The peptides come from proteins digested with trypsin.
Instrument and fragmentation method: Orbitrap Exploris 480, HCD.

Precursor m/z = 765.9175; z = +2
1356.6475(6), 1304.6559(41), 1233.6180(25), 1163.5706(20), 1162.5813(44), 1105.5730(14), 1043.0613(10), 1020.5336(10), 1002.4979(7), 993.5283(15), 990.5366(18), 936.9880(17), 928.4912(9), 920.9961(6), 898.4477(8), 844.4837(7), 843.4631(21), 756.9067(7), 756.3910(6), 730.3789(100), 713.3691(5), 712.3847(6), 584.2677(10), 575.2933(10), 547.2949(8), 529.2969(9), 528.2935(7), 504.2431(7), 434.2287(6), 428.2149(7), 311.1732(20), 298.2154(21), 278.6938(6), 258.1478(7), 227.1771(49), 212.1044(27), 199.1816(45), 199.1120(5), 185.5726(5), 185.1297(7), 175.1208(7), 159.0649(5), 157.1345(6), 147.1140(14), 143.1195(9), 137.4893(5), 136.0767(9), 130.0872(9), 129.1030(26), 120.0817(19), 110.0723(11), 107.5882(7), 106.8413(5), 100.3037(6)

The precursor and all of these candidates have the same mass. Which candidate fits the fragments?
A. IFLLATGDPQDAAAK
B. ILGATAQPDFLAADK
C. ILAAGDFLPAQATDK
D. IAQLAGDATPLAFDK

C, that is, ILAAGDFLPAQATDK. Matched b and y ion counts: 1 for A, 3 for B, 10 for C and 3 for D.

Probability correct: 99%
Labelled peaks: y1 (147.1140), y4 (434.2287), y7 (730.3789), y8 (843.4631), y9 (990.5366), y11 (1162.5813), y12 (1233.6180), y13 (1304.6559), b2 (227.1771), b3 (298.2154), y1-H2O (129.1030), y1-NH3 (130.0872), a2 (199.1816), precursor-H2O 2+ (756.9067), internal-LA-CO (157.1345), internal-LA (185.1297), internal-PAQATD (584.2677), Imm-F (120.0817)